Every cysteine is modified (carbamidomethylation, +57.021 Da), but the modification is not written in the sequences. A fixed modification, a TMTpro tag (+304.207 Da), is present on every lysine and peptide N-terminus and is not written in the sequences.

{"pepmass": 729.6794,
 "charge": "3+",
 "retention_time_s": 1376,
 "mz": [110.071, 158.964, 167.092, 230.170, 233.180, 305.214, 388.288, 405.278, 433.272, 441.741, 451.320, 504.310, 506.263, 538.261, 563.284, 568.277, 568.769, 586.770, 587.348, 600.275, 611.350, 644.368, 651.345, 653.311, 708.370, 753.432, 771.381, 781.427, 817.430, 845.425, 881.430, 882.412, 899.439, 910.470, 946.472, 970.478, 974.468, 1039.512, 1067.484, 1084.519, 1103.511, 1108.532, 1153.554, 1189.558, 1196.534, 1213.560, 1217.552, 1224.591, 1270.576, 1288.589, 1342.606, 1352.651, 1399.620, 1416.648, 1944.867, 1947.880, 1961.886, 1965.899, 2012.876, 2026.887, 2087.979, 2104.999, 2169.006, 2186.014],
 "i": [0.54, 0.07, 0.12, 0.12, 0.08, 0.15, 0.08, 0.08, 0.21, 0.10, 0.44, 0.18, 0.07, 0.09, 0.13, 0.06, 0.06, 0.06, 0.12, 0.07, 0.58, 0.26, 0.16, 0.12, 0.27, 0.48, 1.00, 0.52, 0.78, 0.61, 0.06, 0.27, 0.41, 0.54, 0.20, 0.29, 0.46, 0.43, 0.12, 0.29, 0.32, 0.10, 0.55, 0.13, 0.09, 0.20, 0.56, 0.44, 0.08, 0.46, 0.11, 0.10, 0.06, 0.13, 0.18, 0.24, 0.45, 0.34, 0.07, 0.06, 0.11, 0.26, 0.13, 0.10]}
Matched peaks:
110.07	imm. H
305.21	cleaved tag
405.28	a1
433.27	b1
451.32	y1
504.31	b2
587.35	b3-64
600.28	b8-18^2
611.35	y2
644.37	b4-64
651.35	b3
708.37	b4
771.38	y3
781.43	b5-64
817.43	a5
845.43	b5
881.43	y4-18
882.41	y4-17
899.44	y4
910.47	b6-64
946.47	a6
970.48	y5
974.47	b6
1039.51	b7-64
1067.48	y6-17
1084.52	y6
1103.51	b7
1153.55	b8-64
1189.56	a8
1196.53	y7-17
1213.56	y7
1217.55	b8
1224.59	b9-64
1270.58	b9-18
1288.59	b9
1342.61	y8
1352.65	b10-64
1399.62	b10-17
1416.65	b10
Leading candidate: QAM[+15.9949]GHEENAQCCK [0.99]
Calculated mass: 2186.0164 Da
Precursor mass error: -0.0 ppm
Matched intensity: 77%
Backbone bonds with an ion: 12 of 12
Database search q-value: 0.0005
Taxon: Rattus norvegicus
Measured neutral mass: 2186.016 Da
Stretches of unproven order: none

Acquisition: Taxon: Rattus norvegicus. Recorded for this sample: material: hippocampus; time: aged (70 weeks old at start); tmt mix: ethanol gavage and water gavage rats; fraction: 19. Digestion enzyme: trypsin. Mass spectrometer used: Q Exactive HF.